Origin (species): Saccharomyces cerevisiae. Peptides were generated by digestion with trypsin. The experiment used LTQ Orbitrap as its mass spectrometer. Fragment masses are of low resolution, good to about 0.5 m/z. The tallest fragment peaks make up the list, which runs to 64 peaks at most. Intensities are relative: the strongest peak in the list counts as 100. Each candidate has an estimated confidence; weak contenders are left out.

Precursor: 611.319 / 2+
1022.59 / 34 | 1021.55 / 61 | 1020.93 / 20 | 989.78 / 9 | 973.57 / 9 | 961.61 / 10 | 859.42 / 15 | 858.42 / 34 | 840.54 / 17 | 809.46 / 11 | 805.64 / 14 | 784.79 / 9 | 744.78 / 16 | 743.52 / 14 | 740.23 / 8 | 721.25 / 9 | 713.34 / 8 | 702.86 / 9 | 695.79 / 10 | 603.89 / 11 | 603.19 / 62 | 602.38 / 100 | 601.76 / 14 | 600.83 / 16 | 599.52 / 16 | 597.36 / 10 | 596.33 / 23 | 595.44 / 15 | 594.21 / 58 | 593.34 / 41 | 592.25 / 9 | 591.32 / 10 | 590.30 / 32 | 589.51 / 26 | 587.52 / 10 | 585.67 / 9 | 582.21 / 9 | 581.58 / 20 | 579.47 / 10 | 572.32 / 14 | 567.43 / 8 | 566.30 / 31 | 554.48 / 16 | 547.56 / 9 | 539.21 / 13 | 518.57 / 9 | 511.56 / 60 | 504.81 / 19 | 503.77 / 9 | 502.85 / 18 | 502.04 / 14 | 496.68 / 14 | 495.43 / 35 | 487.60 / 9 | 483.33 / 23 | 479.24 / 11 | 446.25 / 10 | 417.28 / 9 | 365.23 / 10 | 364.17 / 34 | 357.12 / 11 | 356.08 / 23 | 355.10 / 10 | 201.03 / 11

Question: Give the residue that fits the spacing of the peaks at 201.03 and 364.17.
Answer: They sit 163.14 apart, and that matches tyrosine (Y) (residue mass 163.06).

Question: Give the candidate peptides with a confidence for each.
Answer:
1) SIYDFILGC[+57.0215]K[+6.0201], confident

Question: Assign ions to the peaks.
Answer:
m/z 201.03: b2
m/z 364.17: b3
m/z 365.23: b3 iso1
m/z 479.24: b4
m/z 483.33: y4
m/z 511.56: y8^2
m/z 596.33: y5
m/z 597.36: y5 iso1
m/z 602.38: precursor-18^2
m/z 721.25: b6-18
m/z 743.52: y6
m/z 858.42: y7
m/z 859.42: y7 iso1
m/z 1021.55: y8
m/z 1022.59: y8 iso1

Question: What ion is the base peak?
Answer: Peak at m/z 602.38, assigned precursor-18^2: the whole peptide after loss of water.

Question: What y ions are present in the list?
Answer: y4, y5, y6, y7 and y8.